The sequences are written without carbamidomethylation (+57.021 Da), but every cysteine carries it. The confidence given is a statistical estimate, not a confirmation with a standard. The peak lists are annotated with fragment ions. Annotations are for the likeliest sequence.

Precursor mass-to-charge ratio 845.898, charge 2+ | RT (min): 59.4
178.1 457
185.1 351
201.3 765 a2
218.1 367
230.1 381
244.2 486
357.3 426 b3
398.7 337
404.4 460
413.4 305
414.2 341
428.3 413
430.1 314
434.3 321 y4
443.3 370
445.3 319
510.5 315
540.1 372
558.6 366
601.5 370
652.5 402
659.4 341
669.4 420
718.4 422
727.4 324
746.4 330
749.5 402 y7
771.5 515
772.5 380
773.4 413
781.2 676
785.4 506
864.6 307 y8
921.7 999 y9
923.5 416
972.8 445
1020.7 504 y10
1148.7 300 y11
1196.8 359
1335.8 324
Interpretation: DIQDAQVGDTLTGSDR
Estimated confidence: strong, 90%
Modified residues: none | Molecular formula: C67H111N21O30 | Calculated monoisotopic mass: 1689.7806 Da | Intensity explained: 24% | Cleavages seen: 7 of 15 | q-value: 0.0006 | Species: Deinococcus radiodurans | Measured neutral mass: 1689.781 Da | Residues whose order the peaks leave open: D1-Q3, D4-A5, T10-T12, G13-R16

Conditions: The digesting enzyme was trypsin. Fragmentation mode: HCD. Fragment tolerance: 0.5 m/z.